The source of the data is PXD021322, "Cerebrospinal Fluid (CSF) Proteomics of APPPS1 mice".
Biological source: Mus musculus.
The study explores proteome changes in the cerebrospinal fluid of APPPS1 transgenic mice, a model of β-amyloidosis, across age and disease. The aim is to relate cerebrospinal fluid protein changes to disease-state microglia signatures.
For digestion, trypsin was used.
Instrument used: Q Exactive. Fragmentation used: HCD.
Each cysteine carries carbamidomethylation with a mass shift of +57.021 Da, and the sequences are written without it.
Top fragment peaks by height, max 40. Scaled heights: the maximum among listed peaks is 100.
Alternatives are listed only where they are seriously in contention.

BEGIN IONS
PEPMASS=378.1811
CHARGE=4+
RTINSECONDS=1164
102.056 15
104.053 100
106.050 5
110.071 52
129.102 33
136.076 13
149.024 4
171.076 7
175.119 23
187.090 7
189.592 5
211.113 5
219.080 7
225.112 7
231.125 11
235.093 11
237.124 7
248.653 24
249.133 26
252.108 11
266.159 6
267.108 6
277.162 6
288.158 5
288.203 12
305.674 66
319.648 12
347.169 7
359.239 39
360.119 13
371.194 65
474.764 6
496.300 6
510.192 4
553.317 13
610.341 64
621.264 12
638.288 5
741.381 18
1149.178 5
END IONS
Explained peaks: 175.119 (y_1 +R) | 288.203 (y_2 +I) | 359.239 (y_3 +A) | 496.300 (y_4 +H) | 248.653 (y_4^2) | 553.317 (y_5 +G) | 277.162 (y_5^2) | 610.341 (y_6 +G) | 305.674 (y_6^2) | 741.381 (y_7 +M) | 371.194 (y_7^2) | 266.159 (b_2 +KH) | 638.288 (b_6) | 319.648 (b_6^2) | 249.133 (b_2-17) | 189.592 (b_3-17^2) | 225.112 (b_4-17^2) | 621.264 (b_6-17) | 252.108 (int(GGH)) | 267.108 (int(HE)) | 102.056 (imm E) | 104.053 (imm M) | 110.071 (imm H)
Leading candidate: KHEAGDMMGGHAIR (secure, 99%)
Chemical formula: C61H100N22O19S2
Monoisotopic mass: 1508.6977 Da
Explained intensity: 80%
Bond coverage: 9 of 13
Taxon: Mus musculus
Measured neutral mass: 1508.695 Da
Specificity: one end was not made by the enzyme